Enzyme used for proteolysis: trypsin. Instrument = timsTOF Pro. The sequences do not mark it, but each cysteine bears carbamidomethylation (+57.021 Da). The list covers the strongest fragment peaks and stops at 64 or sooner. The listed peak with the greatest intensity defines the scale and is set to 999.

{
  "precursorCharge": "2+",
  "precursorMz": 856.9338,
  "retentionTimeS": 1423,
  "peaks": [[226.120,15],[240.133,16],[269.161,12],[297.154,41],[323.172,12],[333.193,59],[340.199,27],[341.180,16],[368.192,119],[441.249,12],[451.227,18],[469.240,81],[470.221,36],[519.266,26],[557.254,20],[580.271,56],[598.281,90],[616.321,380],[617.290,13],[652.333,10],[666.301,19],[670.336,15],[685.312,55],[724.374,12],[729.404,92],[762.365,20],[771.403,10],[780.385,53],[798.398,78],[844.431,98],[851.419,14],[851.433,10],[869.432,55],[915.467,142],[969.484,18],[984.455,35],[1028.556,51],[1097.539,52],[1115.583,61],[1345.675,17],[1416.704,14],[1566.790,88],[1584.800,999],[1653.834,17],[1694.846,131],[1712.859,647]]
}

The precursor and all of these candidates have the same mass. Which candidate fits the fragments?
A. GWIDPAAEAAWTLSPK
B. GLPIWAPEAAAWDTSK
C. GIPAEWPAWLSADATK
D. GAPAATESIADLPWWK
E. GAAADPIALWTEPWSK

Option D. The counts of b and y ions that match are 1 for A, 1 for B, 1 for C, 21 for D and 2 for E.

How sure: 0.99
Ion assignments: 333.193: y2; 519.266: y3; 616.321: y4; 729.404: y5; 844.431: y6; 915.467: y7; 1028.556: y8; 1115.583: y9; 1345.675: y11; 1416.704: y12; 1584.800: y14; 226.120: b3; 297.154: b4; 368.192: b5; 469.240: b6; 598.281: b7; 685.312: b8; 798.398: b9; 869.432: b10; 984.455: b11; 1097.539: b12; 451.227: b6-H2O; 580.271: b7-H2O; 780.385: b9-H2O; 851.419: b10-H2O; 269.161: a4; 340.199: a5; 1712.859: parent; 240.133: int APA; 341.180: int PAAT; 470.221: int PAATE; 557.254: int PAATES